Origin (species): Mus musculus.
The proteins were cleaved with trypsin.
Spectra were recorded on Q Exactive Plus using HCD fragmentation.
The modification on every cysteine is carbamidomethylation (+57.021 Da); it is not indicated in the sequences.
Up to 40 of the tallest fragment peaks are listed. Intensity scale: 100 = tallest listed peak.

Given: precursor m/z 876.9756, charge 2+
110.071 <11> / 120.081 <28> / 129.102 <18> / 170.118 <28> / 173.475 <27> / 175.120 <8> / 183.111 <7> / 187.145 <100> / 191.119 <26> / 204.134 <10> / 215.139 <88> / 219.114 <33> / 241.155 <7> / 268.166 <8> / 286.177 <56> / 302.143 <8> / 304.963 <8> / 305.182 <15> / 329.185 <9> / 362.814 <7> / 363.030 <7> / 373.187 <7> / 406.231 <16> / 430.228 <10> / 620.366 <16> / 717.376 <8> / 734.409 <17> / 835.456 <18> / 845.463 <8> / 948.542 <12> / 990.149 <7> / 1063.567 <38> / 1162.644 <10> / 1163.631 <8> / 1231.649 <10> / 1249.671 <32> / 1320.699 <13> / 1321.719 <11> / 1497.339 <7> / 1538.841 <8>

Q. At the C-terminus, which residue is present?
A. Lysine, K.

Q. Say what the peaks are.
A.
120.081 imm(F)
129.102 y1-H2O
187.145 a2
191.119 internal AF-CO
204.134 y2
215.139 b2
219.114 internal AF
268.166 b3-H2O
286.177 b3
305.182 y3
329.185 internal NK[+86.0368]
406.231 y4
620.366 y5
717.376 y6-NH3
734.409 y6
835.456 y7
948.542 y8
1063.567 y9
1162.644 y10
1231.649 y11-H2O
1249.671 y11
1320.699 y12

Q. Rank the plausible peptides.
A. TLAFASVDLTNK[+86.0368]TTGK (0.90)